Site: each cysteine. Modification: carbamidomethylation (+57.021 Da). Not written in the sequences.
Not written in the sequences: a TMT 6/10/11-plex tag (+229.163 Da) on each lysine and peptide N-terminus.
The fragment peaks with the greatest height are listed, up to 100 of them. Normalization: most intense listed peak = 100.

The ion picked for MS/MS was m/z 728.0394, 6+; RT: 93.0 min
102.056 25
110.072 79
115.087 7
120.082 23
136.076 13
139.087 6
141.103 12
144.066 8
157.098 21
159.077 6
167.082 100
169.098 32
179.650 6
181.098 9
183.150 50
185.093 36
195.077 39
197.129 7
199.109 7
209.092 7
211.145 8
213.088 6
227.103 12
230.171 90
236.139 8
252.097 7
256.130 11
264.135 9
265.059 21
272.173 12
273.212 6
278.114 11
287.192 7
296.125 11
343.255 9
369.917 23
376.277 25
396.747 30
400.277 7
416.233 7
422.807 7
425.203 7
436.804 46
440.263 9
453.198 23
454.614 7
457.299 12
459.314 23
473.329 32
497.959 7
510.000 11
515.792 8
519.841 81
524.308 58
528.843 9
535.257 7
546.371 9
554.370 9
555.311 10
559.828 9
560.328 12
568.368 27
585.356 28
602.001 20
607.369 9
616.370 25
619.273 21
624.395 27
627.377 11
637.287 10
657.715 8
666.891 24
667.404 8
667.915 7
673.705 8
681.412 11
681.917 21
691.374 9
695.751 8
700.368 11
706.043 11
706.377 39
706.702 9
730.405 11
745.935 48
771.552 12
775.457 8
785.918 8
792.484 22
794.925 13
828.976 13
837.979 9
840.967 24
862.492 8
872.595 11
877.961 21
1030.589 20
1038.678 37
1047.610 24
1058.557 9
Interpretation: IAKTPS[+79.9663]PPEEPSPLPS[+79.9663]PTAS[+79.9663]PNHTLAPASPAPVRPR
Confidence in the match: 0.30
Other candidates: IAKTPS[+79.9663]PPEEPS[+79.9663]PLPSPTAS[+79.9663]PNHTLAPASPAPVRPR - 0.25; IAKTPS[+79.9663]PPEEPS[+79.9663]PLPS[+79.9663]PTASPNHTLAPASPAPVRPR - 0.20; IAKTPS[+79.9663]PPEEPSPLPSPT[+79.9663]AS[+79.9663]PNHTLAPASPAPVRPR - 0.05; anything else - 0.20
The peaks do not settle the modification site.
Observed mass: 4362.193 Da
Assignments under the best match: 102.056 -> imm(E), 110.072 -> imm(H), 230.171 -> intact tag, 256.130 -> internal-PAS, 272.173 -> y_2, 343.255 -> b_1, 396.747 -> y_7^2, 436.804 -> b_4^2, 440.263 -> y_8^2, 453.198 -> internal-PPEE, 515.792 -> y_10-NH3^2, 519.841 -> b_6-H3PO4^2, 524.308 -> y_10^2, 559.828 -> y_11^2, 560.328 -> y_11^2 M+1, 568.368 -> b_7-H3PO4^2, 607.369 -> y_5-NH3, 616.370 -> y_12^2, 624.395 -> y_5, 637.287 -> internal-PPEEPS, 666.891 -> y_13^2, 681.412 -> b_9-H3PO4^2, 730.405 -> b_9^2, 745.935 -> b_10-H3PO4^2, 771.552 -> b_3, 775.457 -> y_7-NH3, 785.918 -> b_10-H2O^2, 792.484 -> y_7, 794.925 -> b_10^2, 837.979 -> b_12-H3PO4^2, 840.967 -> y_16^2, 862.492 -> y_8-NH3, 872.595 -> b_4, 877.961 -> b_12-H2O^2, 1030.589 -> y_10-NH3, 1038.678 -> b_6-H3PO4, 1047.610 -> y_10

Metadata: Sample origin: Mus musculus. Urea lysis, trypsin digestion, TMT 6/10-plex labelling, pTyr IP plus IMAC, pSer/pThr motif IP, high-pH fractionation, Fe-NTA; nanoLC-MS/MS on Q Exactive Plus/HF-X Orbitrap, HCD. Recorded for this sample: method: TMT labelled, phosphopeptide enrichment, LC-MS/MS. Digested with trypsin. Frag. method: HCD.